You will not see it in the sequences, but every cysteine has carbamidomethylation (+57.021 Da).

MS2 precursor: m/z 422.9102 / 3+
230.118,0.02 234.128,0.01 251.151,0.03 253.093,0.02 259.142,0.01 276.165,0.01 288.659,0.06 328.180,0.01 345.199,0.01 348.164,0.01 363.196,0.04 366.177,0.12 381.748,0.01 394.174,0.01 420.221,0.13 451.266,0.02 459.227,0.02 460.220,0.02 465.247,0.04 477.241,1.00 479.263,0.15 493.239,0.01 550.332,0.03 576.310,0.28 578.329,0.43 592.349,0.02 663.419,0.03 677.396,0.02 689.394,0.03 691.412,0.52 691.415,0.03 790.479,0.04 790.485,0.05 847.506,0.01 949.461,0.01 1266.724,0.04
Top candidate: IHDIVLVGGSTR
Confidence: possible
Alternatives: IHDLVLVGGSTR [possible]
Mass alone cannot separate the I and L versions.
Measured neutral mass: 1265.709 Da
What each peak is, taking the likeliest candidate: y(5)-H2O²⁺ = 230.118 | b(2) = 251.151 | HD internal = 253.093 | y(2)-NH3 = 259.142 | y(2) = 276.165 | y(6)²⁺ = 288.659 | y(7)²⁺ = 345.199 | b(3)-H2O = 348.164 | y(3) = 363.196 | b(3) = 366.177 | y(4) = 420.221 | a(4) = 451.266 | y(5)-H2O = 459.227 | y(5)-NH3 = 460.220 | HDIV internal = 465.247 | y(5) = 477.241 | b(4) = 479.263 | a(5) = 550.332 | y(6) = 576.310 | b(5) = 578.329 | a(6) = 663.419 | y(7) = 689.394 | b(6) = 691.415 | b(7) = 790.479 | b(8) = 847.506 | parent = 1266.724

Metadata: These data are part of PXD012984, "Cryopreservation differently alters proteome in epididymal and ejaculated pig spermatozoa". Derived from Sus scrofa domesticus. Conditions of this sample: material: spermatozoa. The protease used was trypsin. Acquisition was done on TripleTOF 5600.